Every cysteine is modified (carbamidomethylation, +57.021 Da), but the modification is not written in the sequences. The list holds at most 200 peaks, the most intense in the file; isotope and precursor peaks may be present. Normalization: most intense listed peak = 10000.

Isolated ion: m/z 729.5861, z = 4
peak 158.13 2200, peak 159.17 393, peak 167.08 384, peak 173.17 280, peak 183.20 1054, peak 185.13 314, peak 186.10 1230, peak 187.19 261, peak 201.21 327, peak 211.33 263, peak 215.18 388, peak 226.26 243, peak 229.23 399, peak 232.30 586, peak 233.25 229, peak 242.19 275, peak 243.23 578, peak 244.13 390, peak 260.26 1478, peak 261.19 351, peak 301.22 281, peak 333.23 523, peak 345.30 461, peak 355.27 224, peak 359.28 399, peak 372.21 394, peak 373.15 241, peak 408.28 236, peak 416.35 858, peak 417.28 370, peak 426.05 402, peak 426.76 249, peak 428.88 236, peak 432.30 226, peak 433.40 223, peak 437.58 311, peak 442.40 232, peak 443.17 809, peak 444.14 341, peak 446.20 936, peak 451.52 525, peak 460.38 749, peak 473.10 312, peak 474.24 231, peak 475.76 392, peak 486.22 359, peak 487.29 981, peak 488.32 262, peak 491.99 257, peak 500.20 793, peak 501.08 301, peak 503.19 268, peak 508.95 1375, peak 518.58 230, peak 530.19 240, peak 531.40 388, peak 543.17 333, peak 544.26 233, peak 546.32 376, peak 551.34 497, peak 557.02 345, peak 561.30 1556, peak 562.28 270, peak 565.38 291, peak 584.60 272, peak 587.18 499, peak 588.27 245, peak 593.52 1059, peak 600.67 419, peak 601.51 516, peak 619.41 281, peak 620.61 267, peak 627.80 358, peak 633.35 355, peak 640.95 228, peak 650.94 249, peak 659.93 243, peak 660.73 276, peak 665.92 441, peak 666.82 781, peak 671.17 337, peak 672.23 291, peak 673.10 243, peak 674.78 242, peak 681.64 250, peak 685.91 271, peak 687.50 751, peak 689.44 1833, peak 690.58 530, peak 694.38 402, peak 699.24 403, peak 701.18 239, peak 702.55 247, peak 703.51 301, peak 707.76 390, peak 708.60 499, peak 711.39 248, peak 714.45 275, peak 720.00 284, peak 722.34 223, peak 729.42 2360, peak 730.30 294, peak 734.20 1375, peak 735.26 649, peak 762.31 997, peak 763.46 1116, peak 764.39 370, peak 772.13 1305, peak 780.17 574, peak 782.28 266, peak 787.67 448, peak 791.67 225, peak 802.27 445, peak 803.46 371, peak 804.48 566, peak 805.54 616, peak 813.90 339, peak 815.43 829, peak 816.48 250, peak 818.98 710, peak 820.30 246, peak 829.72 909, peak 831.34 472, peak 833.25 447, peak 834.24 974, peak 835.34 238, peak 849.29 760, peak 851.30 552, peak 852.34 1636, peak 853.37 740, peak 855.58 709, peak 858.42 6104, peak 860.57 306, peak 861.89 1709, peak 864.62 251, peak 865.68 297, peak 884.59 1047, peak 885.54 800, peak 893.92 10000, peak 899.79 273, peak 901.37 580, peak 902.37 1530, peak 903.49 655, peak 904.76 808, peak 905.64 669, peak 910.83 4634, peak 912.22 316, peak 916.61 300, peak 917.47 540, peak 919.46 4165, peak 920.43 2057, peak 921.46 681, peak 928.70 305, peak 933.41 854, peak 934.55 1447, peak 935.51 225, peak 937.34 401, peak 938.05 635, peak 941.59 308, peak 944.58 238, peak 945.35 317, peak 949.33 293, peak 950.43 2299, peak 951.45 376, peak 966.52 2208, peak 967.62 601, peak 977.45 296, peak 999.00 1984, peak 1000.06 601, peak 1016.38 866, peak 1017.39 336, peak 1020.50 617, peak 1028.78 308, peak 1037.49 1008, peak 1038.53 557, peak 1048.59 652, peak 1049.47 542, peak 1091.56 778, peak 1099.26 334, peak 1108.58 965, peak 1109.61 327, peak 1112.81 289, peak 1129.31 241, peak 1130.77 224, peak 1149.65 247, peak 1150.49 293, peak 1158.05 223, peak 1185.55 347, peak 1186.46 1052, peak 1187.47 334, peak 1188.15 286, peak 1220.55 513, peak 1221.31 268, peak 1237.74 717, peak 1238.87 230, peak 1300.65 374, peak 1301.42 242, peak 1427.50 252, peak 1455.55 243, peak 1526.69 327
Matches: {"NAFERGEDPLAGDQ(deam)NDHDMDSIAGVLK": "55%", "NAFERGEDPLAGDQN(deam)DHDMDSIAGVLK": "40%"}
Positional isomers that this scan does not fully resolve.
From protein: SLIT-ROBO Rho GTPase-activating protein 2 (SRGAP2, O75044); Protein's organism: Homo sapiens; Measured neutral mass: 2914.315 Da
Fragment matches (top candidate): a2 = 158.13, b2 = 186.10, y2 = 260.26, b3 = 333.23, y3 = 359.28, y4 = 416.35, y5 = 487.29, y5+i = 488.32, b9^2 = 508.95, y11^2 = 593.52, y7 = 687.50, y14-H2O^2 = 763.46, b7 = 804.48, y15^2 = 829.72, b23^3 = 834.24, y16^2 = 858.42, y24^3 = 861.89, y17^2 = 893.92, b8-NH3 = 902.37, b8-NH3+i = 903.49, y25^3 = 910.83, b8 = 919.46, b8+i = 920.43, y9 = 933.41, b17^2 or y26^3 = 934.55, y18^2 = 950.43, y19^2 = 999.00, b9 = 1016.38, b9+i = 1017.39, y11 = 1185.55, y12 = 1300.65

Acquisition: The study's record names Homo sapiens and Human coronavirus OC43. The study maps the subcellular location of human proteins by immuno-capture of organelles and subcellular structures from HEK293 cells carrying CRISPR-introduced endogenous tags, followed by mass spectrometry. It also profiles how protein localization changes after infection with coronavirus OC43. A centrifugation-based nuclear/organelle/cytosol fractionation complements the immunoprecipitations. Recorded for this sample: strain: HEK293; material: cells. For digestion, trypsin was used. Note that the data were acquired on Orbitrap Fusion Lumos with HCD fragmentation. MS2 resolution: low (0.5 m/z tolerance).